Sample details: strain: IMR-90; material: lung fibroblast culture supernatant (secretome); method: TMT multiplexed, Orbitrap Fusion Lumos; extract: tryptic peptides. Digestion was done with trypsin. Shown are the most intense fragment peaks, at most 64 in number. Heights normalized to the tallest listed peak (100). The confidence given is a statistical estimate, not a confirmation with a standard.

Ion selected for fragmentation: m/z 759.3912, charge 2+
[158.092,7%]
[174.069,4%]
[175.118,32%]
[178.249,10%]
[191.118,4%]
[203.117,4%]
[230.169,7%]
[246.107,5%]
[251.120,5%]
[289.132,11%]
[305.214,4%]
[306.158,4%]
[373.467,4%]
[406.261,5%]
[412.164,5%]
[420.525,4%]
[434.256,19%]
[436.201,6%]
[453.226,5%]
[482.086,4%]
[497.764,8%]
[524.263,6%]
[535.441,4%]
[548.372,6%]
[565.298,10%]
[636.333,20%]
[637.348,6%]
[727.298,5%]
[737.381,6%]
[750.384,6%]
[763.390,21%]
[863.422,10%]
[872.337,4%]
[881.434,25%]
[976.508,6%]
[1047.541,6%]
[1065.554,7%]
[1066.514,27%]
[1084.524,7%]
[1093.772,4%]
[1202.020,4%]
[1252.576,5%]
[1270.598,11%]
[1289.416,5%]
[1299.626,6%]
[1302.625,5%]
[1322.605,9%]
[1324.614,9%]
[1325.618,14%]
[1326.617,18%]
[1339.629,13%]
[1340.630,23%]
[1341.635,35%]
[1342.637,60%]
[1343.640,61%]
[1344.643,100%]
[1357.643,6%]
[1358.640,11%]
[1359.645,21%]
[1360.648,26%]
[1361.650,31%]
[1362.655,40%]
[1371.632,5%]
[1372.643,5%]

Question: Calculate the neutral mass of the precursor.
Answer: Computed: 1516.768 Da. Method: (m/z − 1.00728) × 2.

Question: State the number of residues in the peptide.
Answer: 10 residues long.

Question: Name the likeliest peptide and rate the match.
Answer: [TMTpro]-EM[Oxidation]ATQLAFMR [very high]

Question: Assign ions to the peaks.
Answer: 158.092: y1-NH3, 175.118: y1, 289.132: y2-NH3, 305.214: whole tag, 306.158: y2, 406.261: a1, 434.256: b1, 436.201: y3-NH3, 453.226: y3, 524.263: y4, 637.348: y5, 750.384: p-H2O++, 863.422: b5-H2O, 881.434: b5, 976.508: b6-H2O, 1047.541: b7-H2O, 1065.554: b7, 1066.514: y9-H2O, 1084.524: y9

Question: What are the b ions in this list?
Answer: b1, b5 and b7.

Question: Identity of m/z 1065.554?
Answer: m/z 1065.554 corresponds to b7, i.e. the first 7 residues (EMATQLA), charge 1+.